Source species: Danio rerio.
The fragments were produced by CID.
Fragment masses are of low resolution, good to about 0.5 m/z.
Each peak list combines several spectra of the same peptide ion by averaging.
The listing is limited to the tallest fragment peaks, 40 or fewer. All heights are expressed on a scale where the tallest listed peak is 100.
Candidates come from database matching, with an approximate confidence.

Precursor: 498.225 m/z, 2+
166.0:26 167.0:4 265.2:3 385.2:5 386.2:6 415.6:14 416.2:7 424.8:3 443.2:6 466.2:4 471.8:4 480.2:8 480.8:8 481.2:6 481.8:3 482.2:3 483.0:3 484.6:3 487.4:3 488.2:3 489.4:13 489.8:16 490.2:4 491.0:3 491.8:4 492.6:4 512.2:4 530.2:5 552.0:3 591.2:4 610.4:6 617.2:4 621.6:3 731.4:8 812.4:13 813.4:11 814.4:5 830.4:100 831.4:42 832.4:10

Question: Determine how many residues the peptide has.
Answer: 11 residues long.

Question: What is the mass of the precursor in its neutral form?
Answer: Using (m/z − 1.00728) × 2, the mass is 994.435 Da.

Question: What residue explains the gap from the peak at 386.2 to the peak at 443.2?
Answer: The observed gap, 57.0, agrees with the residue mass of glycine (G), 57.0.

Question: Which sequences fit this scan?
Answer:
1) AAGGEGSSNVF, probability 0.99

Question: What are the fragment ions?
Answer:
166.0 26 y1+
167.0 4 ?
265.2 3 y2+
385.2 5 ?
386.2 6 b5+
415.6 14 ?
416.2 7 ?
424.8 3 ?
443.2 6 b6+
466.2 4 y4+
471.8 4 ?
480.2 8 ?
480.8 8 ?
481.2 6 ?
481.8 3 ?
482.2 3 ?
483.0 3 ?
484.6 3 ?
487.4 3 ?
488.2 3 ?
489.4 13 precursor-H2O++
489.8 16 ?
490.2 4 ?
491.0 3 ?
491.8 4 ?
492.6 4 ?
512.2 4 b7-H2O+
530.2 5 b7+
552.0 3 ?
591.2 4 ?
610.4 6 y6+
617.2 4 b8+
621.6 3 ?
731.4 8 b9+
812.4 13 b10-H2O+
813.4 11 ?
814.4 5 ?
830.4 100 b10+
831.4 42 b10+ iso1
832.4 10 ?

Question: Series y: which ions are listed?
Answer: y1, y2, y4 and y6.

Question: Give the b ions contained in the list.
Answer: b5, b6, b7, b8, b9 and b10.

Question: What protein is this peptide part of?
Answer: Myosin regulatory light chain 2, skeletal muscle isoform A (mylpfa, O93409), residues 10 to 20.